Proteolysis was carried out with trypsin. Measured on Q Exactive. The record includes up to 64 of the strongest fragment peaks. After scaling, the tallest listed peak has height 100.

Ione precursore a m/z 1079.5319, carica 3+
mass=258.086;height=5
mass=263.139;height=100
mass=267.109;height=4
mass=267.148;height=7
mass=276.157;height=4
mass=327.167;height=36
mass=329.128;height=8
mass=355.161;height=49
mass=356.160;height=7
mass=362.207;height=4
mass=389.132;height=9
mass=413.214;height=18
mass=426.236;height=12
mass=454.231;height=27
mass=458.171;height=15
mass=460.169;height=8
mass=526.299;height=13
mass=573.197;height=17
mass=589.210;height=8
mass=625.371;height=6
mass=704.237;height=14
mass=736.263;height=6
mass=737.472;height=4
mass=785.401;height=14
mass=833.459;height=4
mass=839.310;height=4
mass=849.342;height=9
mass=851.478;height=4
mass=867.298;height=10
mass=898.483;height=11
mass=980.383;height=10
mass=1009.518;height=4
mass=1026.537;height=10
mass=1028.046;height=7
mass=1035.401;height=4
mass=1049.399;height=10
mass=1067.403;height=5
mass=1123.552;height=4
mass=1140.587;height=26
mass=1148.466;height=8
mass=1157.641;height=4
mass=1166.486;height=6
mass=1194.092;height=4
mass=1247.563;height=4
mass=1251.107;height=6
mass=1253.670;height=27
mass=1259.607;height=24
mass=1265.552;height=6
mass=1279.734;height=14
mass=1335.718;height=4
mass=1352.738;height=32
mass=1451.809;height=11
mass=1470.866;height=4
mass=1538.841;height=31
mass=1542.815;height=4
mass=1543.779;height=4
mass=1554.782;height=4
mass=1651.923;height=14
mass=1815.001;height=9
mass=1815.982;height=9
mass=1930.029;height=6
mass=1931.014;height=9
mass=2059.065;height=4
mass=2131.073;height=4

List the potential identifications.
1. HPEAKRMPC[+57.0215]AEDYLSVVLNQLC[+57.0215]VLHEK (0.90)

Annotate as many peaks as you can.
y(2) 276.157
y(3) 413.214
y(4) 526.299
y(5) 625.371
y(6) 785.401
y(7) 898.483
y(8) 1026.537
y(9) 1140.587
y(10) 1253.670
y(11) 1352.738
y(12) 1451.809
y(13) 1538.841
y(14) 1651.923
y(15) 1815.001
y(16) 1930.029
y(17) 2059.065
y(20) 2+ 1194.092
y(21) 2+ 1259.607
y(8)-NH3 1009.518
y(9)-NH3 1123.552
y(11)-NH3 1335.718
y(21)-NH3 2+ 1251.107
int PC[+57.0215]A 329.128
int MPC[+57.0215] 389.132
int PEAK 426.236
int PC[+57.0215]AE 458.171
int MPC[+57.0215]A 460.169
int PC[+57.0215]AED 573.197
int PC[+57.0215]AEDY 736.263